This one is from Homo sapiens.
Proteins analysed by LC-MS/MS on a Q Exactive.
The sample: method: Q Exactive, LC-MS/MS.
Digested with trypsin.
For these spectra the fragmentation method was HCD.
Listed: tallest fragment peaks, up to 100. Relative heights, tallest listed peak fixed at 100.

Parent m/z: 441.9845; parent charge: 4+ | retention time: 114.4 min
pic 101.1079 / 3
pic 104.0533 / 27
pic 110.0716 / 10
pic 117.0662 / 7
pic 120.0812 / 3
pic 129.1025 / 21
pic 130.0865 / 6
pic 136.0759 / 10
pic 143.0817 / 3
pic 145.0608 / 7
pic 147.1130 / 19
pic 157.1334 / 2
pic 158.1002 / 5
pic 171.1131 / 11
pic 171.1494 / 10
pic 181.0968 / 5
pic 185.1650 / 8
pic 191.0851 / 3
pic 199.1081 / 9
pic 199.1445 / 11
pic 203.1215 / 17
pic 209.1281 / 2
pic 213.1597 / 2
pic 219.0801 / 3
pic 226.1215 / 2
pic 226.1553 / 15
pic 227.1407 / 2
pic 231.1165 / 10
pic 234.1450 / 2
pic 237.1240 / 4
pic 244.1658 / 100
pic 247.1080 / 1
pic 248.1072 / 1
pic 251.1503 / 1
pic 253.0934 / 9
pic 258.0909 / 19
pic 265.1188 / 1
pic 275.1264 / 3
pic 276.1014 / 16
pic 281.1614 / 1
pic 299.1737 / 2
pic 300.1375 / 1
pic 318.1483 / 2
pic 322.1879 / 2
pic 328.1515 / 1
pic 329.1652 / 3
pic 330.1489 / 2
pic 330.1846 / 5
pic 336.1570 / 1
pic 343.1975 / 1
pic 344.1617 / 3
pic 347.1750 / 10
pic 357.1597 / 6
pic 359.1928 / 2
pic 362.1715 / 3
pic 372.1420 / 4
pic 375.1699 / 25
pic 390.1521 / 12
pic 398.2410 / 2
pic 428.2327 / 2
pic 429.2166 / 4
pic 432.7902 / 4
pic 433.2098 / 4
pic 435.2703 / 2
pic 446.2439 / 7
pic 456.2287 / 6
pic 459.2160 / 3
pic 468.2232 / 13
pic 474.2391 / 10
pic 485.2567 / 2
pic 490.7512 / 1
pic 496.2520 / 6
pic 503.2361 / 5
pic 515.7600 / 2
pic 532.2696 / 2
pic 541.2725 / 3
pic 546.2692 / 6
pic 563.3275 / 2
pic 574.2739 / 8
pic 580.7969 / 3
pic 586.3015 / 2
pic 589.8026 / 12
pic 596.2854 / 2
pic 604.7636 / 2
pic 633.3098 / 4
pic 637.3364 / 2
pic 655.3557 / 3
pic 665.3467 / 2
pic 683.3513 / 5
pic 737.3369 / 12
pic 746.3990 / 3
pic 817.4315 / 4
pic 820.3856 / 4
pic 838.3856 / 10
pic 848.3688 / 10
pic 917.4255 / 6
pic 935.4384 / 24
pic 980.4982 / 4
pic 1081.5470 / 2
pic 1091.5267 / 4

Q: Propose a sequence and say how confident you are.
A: GSMVVIPTYALHHDPK [99%]

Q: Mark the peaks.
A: 147.1130 y(1), 244.1658 y(2), 359.1928 y(3), 496.2520 y(4), 633.3098 y(5), 746.3990 y(6), 817.4315 y(7), 980.4982 y(8), 490.7512 y(8)²⁺, 1081.5470 y(9), 541.2725 y(9)²⁺, 589.8026 y(10)²⁺, 145.0608 b(2), 276.1014 b(3), 375.1699 b(4), 474.2391 b(5), 129.1025 y(1)-H2O, 130.0865 y(1)-NH3, 226.1553 y(2)-H2O, 227.1407 y(2)-NH3, 532.2696 y(9)-H2O²⁺, 580.7969 y(10)-H2O²⁺, 637.3364 y(11)-H2O²⁺, 258.0909 b(3)-H2O, 357.1597 b(4)-H2O, 456.2287 b(5)-H2O, 117.0662 a(2), 248.1072 a(3), 347.1750 a(4), 446.2439 a(5), 171.1131 PT-CO internal, 171.1494 VV-CO internal, 181.0968 PT-H2O internal, 185.1650 VI-CO internal, 191.0851 SM-CO internal, 199.1081 PT internal, 199.1445 VV internal, 203.1215 MV-CO internal, 213.1597 VI internal, 219.0801 SM internal, 231.1165 MV internal, 237.1240 TY-CO internal, 247.1080 TY-H2O internal, 251.1503 LH internal, 253.0934 HD internal, 265.1188 TY internal, 275.1264 HH internal, 300.1375 SMV-H2O internal, 318.1483 SMV internal, 322.1879 ALH internal, 330.1846 MVV internal, 336.1570 TYA internal, 344.1617 PTY-H2O internal, 362.1715 PTY internal, 390.1521 HHD internal, 433.2098 PTYA internal, 503.2361 LHHD internal, 683.3513 PTYALH internal, 101.1079 immonium K, 104.0533 immonium M, 110.0716 immonium H, 136.0759 immonium Y

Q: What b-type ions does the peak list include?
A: b2, b3, b4 and b5.

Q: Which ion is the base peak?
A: m/z 244.1658 corresponds to y(2), i.e. the last 2 residues (PK), charge 1+.

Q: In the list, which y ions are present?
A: y1, y2, y3, y4, y5, y6, y7, y8, y9 and y10.

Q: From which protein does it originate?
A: Cytochrome P450 3A5 (CYP3A5, P20815), residues 391 to 406.